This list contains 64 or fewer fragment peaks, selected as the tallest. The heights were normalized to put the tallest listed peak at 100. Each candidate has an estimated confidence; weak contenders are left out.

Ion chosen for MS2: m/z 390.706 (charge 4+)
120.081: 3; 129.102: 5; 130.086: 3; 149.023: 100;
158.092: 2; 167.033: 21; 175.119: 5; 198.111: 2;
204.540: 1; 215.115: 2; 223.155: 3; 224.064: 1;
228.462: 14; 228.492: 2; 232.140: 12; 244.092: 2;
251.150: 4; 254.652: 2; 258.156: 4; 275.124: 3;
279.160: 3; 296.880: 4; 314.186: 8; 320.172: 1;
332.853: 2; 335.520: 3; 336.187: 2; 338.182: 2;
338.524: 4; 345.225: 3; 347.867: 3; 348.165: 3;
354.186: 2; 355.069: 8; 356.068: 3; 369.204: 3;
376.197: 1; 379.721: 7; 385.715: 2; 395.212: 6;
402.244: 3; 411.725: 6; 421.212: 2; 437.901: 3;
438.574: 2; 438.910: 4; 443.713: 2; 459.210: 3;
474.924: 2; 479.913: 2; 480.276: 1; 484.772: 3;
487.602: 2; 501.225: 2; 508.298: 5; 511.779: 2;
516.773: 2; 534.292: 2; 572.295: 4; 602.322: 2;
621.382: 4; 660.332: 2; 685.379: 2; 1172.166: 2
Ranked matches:
  NELHRHIEEGLGR [0.90]
Chemical formula: C65H106N24O21 | Calculated mass: 1558.7964 Da | Bond coverage: 7 of 12 | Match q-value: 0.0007 | Precursor neutral mass: 1558.795 Da | Order not shown by the fragments: N1-E2, H4-I7
What each peak is:
120.081: 3 = unassigned; 129.102: 5 = unassigned; 130.086: 3 = unassigned; 149.023: 100 = unassigned;
158.092: 2 = y1-NH3; 167.033: 21 = unassigned; 175.119: 5 = y1; 198.111: 2 = unassigned;
204.540: 1 = unassigned; 215.115: 2 = y2-NH3; 223.155: 3 = unassigned; 224.064: 1 = unassigned;
228.462: 14 = unassigned; 228.492: 2 = unassigned; 232.140: 12 = y2; 244.092: 2 = b2;
251.150: 4 = unassigned; 254.652: 2 = unassigned; 258.156: 4 = unassigned; 275.124: 3 = unassigned;
279.160: 3 = unassigned; 296.880: 4 = unassigned; 314.186: 8 = unassigned; 320.172: 1 = unassigned;
332.853: 2 = unassigned; 335.520: 3 = unassigned; 336.187: 2 = unassigned; 338.182: 2 = unassigned;
338.524: 4 = unassigned; 345.225: 3 = y3; 347.867: 3 = unassigned; 348.165: 3 = unassigned;
354.186: 2 = unassigned; 355.069: 8 = unassigned; 356.068: 3 = unassigned; 369.204: 3 = unassigned;
376.197: 1 = unassigned; 379.721: 7 = unassigned; 385.715: 2 = unassigned; 395.212: 6 = unassigned;
402.244: 3 = y4; 411.725: 6 = unassigned; 421.212: 2 = unassigned; 437.901: 3 = unassigned;
438.574: 2 = unassigned; 438.910: 4 = unassigned; 443.713: 2 = unassigned; 459.210: 3 = unassigned;
474.924: 2 = unassigned; 479.913: 2 = unassigned; 480.276: 1 = unassigned; 484.772: 3 = unassigned;
487.602: 2 = unassigned; 501.225: 2 = unassigned; 508.298: 5 = unassigned; 511.779: 2 = unassigned;
516.773: 2 = unassigned; 534.292: 2 = unassigned; 572.295: 4 = unassigned; 602.322: 2 = y10++;
621.382: 4 = unassigned; 660.332: 2 = y6; 685.379: 2 = unassigned; 1172.166: 2 = unassigned

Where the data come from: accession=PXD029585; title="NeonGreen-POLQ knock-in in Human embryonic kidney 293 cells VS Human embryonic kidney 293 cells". Derived from Homo sapiens. Conditions of this sample: strain: HEK-293T; material: nuclear extract; extract: mNeonGreen-Trap immunoprecipitation. The proteins had been digested by trypsin. Mass spectrometer Orbitrap Exploris 480, fragmentation HCD.